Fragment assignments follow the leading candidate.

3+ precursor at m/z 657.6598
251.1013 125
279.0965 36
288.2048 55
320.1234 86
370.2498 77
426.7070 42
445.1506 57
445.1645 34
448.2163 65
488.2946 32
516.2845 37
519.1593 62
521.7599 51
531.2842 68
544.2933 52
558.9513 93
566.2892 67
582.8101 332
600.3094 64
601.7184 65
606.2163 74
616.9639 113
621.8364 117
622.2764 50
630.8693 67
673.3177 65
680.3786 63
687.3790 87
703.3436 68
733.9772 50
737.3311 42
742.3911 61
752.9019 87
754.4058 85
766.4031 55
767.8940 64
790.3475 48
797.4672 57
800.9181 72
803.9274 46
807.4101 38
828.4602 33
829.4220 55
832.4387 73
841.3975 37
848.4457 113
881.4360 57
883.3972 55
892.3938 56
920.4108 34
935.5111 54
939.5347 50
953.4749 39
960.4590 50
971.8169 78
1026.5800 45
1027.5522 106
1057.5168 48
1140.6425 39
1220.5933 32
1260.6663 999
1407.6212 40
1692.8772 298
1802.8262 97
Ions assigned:
* 288.2048 = y2 +IR
* 939.5347 = y7
* 1026.5800 = y8 +S
* 1260.6663 = y10 +PH
* 687.3790 = y11²⁺ +L
* 752.9019 = y12²⁺ +M
* 1692.8772 = y14 +ST
* 279.0965 = b2 +DY
* 370.2498 = y3-NH3
* 621.8364 = y10-H2O²⁺
* 790.3475 = b7-H2O
* 251.1013 = a2
Proposed peptides: {"DYSTMLPHSFLEYVIR": "90%"}
Modified residues: none
Elemental formula: C91H135N21O26S
Explained intensity: 37%
Protein: Fibrous sheath-interacting protein 2 (Fsip2, A2ARZ3)

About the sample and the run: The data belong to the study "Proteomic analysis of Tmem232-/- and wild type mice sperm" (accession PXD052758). The biological source of the sample is Mus musculus. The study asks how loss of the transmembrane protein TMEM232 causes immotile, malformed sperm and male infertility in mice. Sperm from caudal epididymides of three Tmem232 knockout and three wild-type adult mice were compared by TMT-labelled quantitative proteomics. Conditions of this sample: material: sperm from caudal epididymis; time: 8 weeks old; multiplexed genotypes: Tmem232 knockout and wild type. Digestion of the proteins employed trypsin. Note that the instrument was timsTOF Pro. These are deconvoluted peaks, so an ion of higher charge, the precursor included, can appear at its 1+ m/z.